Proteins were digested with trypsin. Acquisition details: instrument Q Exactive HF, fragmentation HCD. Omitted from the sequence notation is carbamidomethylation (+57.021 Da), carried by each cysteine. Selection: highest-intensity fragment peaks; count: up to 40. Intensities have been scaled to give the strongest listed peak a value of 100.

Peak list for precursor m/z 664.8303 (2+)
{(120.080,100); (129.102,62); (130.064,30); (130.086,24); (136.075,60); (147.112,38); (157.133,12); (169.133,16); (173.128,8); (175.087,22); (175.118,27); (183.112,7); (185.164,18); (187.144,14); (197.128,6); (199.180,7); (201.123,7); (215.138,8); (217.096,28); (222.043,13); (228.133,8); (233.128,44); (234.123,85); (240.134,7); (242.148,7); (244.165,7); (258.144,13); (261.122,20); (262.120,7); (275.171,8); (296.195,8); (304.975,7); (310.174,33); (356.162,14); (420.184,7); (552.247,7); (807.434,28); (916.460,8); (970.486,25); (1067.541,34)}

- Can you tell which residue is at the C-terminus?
  Lysine [K].

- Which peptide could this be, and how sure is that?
  NFPYYQQLQK 99%

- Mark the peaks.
  120.080 → Imm-F
129.102 → y1-H2O
130.086 → y1-NH3
136.075 → Imm-Y
147.112 → y1
233.128 → int PY-CO
234.123 → a2
242.148 → int QL
258.144 → y2-NH3
261.122 → int PY
262.120 → b2
275.171 → y2
420.184 → int YQQ
552.247 → int PYYQ
807.434 → y6
970.486 → y7
1067.541 → y8